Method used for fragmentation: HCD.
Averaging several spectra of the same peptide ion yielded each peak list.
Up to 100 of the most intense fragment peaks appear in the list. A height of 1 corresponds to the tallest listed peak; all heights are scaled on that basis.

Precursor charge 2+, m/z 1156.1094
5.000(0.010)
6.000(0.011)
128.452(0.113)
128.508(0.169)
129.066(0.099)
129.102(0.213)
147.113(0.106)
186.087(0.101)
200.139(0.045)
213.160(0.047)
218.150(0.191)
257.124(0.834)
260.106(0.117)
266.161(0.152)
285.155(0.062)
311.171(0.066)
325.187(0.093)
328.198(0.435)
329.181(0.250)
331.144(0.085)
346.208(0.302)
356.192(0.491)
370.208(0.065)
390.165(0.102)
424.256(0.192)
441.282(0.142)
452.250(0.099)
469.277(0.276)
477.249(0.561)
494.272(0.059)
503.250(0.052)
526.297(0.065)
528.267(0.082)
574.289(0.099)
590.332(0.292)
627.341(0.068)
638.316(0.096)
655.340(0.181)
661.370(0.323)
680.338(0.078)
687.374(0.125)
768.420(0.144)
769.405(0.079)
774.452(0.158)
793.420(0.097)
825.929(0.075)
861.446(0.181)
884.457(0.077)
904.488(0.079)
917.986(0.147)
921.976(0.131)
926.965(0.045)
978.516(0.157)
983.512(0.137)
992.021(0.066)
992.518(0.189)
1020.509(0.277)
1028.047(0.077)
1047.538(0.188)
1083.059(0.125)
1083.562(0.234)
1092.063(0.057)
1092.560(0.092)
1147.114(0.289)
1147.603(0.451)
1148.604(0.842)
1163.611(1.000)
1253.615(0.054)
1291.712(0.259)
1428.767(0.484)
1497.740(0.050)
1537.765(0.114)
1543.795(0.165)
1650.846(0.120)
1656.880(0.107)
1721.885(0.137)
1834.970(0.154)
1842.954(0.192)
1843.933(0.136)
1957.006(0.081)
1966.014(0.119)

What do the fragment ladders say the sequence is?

The precursor ion (m/z 1156.1094, charge 2+) has a neutral mass of 2310.204 Da.

From a start of water plus a proton (19.018), the y ions read from the C-terminal end:
y1 147.113: +128.095 = K
y2 218.150: +71.037 = A
y3 346.208: +128.058 = Q
y4 477.249: +131.041 = M
y5 590.332: +113.083 = L/I
y6 661.370: +71.038 = A
y7 774.452: +113.082 = L/I
y(n) 1163.611: +389.159 = an open gap
y(n) 1291.712: +128.101 = K
y(n) 1428.767: +137.055 = H
y(n) 1543.795: +115.028 = D
y(n) 1656.880: +113.085 = L/I
y(n) 1842.954: +186.074 = tentatively W, or A + D, or E + G, order unknown
Last y ion to MH+: 468.26 = an open gap

b ions: N-terminus first, starting mass one proton (1.007):
b(n) 129.066: +128.059 = tentatively Q, or A + G, order unknown
b(n) 257.124: +128.058 = Q
b(n) 356.192: +99.068 = V
b(n) 469.277: +113.085 = L/I
b(n) 526.297: +57.020 = G
b(n) 655.340: +129.043 = E
b(n) 768.420: +113.080 = L/I
b(n) 1020.509: +252.089 = tentatively D + H, order unknown
b(n) 1148.604: +128.095 = K
b(n) 1537.765: +389.161 = an open gap
b(n) 1650.846: +113.081 = L/I
b(n) 1721.885: +71.039 = A
b(n) 1834.970: +113.085 = L/I
b(n) 1966.014: +131.044 = M
Delta mass, final b ion to full peptide (MH+ minus water): 327.19 = an open gap

Partial sequence: (128.059 Da)QVLGELDHK(389.161 Da)LALMQAK. Any L could be I.

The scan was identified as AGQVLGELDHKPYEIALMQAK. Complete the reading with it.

AG accounts for the 128.059 gap (calc. 128.059).
PYE accounts for the 389.161 gap (calc. 389.159).
Total: 2310.204 Da calculated, 2310.204 Da from the precursor.

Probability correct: 99%
Annotated peaks: b2 129.066, y1-H2O 129.102, y1 147.113, int(GQ) 186.087, y2-H2O 200.139, int(VL) 213.160, y2 218.150, b3 257.124, int(MQ) 260.106, int(HK) 266.161, int(GQV) 285.155, y3-H2O 328.198, y3-NH3 329.181, int(MQA) 331.144, y3 346.208, b4 356.192, int(PYE) 390.165, a5 441.282, b5-NH3 452.250, b5 469.277, y4 477.249, int(LDHK) 494.272, int(PYEI) 503.250, b6 526.297, int(PYEIA) 574.289, y5 590.332, a7 627.341, b7-NH3 638.316, b7 655.340, y6 661.370, int(PYEIAL) 687.374, b8 768.420, y7 774.452, b15²⁺ 825.929, b16²⁺ 861.446, y15-H2O²⁺ 884.457, b17²⁺ 917.986, y16²⁺ 921.976, y17²⁺ 978.516, b18²⁺ 983.512, a10 992.518, b10 1020.509, y18²⁺ 1028.047, b19²⁺ 1047.538, b20²⁺ 1083.059, y19-NH3²⁺ 1083.562, p-H2O²⁺ 1147.114, p-NH3²⁺ 1147.603, b11 1148.604, y10 1163.611, y11 1291.712, y12 1428.767, b14 1537.765, y13 1543.795, b15 1650.846, y14 1656.880, b16 1721.885, b17 1834.970, y16 1842.954, y16 13C 1843.933, b18 1966.014